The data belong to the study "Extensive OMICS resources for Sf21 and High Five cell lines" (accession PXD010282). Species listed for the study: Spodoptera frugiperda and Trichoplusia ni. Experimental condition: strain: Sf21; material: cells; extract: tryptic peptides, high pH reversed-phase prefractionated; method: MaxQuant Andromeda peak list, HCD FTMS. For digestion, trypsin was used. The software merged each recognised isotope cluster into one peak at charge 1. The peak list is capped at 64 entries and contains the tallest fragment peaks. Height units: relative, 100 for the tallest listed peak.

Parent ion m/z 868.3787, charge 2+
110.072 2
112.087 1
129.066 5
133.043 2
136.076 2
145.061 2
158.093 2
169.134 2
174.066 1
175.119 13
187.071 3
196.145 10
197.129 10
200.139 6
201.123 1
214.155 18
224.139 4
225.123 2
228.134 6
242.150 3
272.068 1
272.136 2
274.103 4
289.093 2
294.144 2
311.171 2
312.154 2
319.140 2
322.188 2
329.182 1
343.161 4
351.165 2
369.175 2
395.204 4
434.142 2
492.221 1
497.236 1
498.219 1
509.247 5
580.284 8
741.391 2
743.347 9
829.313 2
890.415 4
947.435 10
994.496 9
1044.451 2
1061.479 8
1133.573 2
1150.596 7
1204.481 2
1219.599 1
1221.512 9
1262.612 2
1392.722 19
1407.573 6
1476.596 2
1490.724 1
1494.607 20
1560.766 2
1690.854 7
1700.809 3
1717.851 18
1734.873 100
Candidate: QISGEC[Carbamidomethyl]NGFYANGYR - firm
Precursor error: +0.5 ppm; Intensity explained: 40%; Bond coverage: 11 of 14; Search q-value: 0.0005; Measured neutral mass: 1734.743 Da
Interpreted peaks: 175.119 y(1); 395.204 y(3); 509.247 y(4); 580.284 y(5); 743.347 y(6); 890.415 y(7); 947.435 y(8); 1061.479 y(9); 1221.512 y(10); 1407.573 y(12); 1494.607 y(13); 242.150 b(2); 329.182 b(3); 158.093 y(1)-17; 492.221 y(4)-17; 1044.451 y(9)-17; 1204.481 y(10)-17; 1476.596 y(13)-18; 224.139 b(2)-18; 225.123 b(2)-17; 311.171 b(3)-18; 312.154 b(3)-17; 369.175 b(4)-17; 497.236 b(5)-18; 498.219 b(5)-17; 829.313 b(8)-17; 214.155 a(2); 274.103 internal-SGE; 319.140 internal-NGF; 112.087 imm. R-17; 133.043 imm. C(cam); 136.076 imm. Y